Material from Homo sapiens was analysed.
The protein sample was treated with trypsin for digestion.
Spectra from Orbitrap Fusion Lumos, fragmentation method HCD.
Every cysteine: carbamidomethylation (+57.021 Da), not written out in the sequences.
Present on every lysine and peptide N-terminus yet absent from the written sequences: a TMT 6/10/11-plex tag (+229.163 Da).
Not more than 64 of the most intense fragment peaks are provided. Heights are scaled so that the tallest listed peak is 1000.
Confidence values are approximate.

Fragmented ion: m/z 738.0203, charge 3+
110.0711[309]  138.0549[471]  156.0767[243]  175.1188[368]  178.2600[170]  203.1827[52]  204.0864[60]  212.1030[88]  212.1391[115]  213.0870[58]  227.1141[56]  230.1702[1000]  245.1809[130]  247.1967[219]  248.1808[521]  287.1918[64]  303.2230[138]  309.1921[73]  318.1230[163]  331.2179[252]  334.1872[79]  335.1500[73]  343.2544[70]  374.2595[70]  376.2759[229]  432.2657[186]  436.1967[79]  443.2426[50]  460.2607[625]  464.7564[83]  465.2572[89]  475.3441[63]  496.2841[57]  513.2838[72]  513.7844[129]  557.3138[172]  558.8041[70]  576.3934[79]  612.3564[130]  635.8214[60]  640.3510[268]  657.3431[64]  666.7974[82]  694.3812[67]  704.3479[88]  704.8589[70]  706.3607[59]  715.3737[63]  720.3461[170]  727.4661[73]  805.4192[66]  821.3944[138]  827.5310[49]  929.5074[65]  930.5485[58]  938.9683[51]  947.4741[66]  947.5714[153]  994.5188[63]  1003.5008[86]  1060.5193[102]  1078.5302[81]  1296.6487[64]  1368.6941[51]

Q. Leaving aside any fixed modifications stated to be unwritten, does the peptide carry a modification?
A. Yes, it is modified: oxidation on M4 and phosphorylation on S9.

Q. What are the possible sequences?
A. {"TEPM(ox)PPRGS(ph)LTGVQTCR": 0.95}

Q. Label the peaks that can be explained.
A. 175.1188 [y_1], 335.1500 [y_2], 436.1967 [y_3], 720.3461 [y_6], 821.3944 [y_7], 331.2179 [b_1], 460.2607 [b_2], 557.3138 [b_3], 704.3479 [b_4], 318.1230 [y_2-NH3], 1003.5008 [y_9-H3PO4], 1060.5193 [y_10-H3PO4], 657.3431 [y_12-H3PO4++], 640.3510 [b_4-CH4SO], 303.2230 [a_1], 432.2657 [a_2], 230.1702 [tag ion]

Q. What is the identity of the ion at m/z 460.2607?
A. The ion b_2 gives the peak at m/z 460.2607; it corresponds to the first 2 residues (TE), charge 1+.

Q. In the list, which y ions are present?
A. y1, y2, y3, y6 and y7.